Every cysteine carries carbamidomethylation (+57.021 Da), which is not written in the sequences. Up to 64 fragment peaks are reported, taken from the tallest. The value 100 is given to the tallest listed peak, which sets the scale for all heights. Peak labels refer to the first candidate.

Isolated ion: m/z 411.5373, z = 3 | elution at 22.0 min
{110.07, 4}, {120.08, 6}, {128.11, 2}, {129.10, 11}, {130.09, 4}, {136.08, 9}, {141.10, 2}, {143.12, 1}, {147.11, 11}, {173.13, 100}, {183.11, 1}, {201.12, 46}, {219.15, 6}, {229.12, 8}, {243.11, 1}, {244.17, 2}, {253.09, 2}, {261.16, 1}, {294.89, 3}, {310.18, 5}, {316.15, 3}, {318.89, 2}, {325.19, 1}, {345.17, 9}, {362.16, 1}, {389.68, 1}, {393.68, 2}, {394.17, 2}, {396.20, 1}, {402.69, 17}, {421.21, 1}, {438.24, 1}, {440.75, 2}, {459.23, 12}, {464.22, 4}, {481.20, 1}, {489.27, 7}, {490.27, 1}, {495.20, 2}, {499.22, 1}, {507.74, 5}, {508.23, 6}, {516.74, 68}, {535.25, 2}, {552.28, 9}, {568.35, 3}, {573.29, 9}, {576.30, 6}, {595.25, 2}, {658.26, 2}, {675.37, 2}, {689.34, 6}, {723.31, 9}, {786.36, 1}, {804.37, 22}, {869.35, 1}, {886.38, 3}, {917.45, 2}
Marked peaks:
- y1+ +K, 147.11
- y2+ +Y, 310.18
- y3+ +Q, 438.24
- y4+ +N, 552.28
- y5+ +H, 689.34
- y5++, 345.17
- y6+ +D, 804.37
- y6++, 402.69
- y7+ +I, 917.45
- y7++, 459.23
- y8++ +D, 516.74
- y9++ +L, 573.29
- b2+ +SL, 201.12
- b3+ +D, 316.15
- y1-H2O+, 129.10
- y1-NH3+, 130.09
- y3-NH3+, 421.21
- y4-NH3+, 535.25
- y6-H2O+, 786.36
- y6-H2O++, 393.68
- y6-NH3++, 394.17
- y8-H2O++, 507.74
- y8-NH3++, 508.23
- b2-H2O+, 183.11
- a2+, 173.13
- internal LD, 229.12
- internal NQ, 243.11
- internal DH, 253.09
- internal DIDH, 481.20
- internal DHNQ, 495.20
- Imm-H, 110.07
- Imm-Y, 136.08
Top candidate: SLDIDHNQYK [0.99]
Formula: C53H81N15O19; Error: +5.5 ppm; Measured neutral mass: 1231.590 Da; Order not fixed by the main ion series: none

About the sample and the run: Biological source: Homo sapiens. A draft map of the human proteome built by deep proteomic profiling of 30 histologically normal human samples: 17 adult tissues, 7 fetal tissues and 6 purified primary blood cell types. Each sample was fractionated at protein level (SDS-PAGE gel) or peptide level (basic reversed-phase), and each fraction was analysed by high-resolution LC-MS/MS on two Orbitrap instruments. Conditions of this sample: clinical group: histologically normal; time: adult; material: heart; extract: basic reversed-phase peptide fractionation; method: basic reversed-phase fractionation, LTQ Orbitrap Velos; fraction: 12. Fragmentation used: HCD.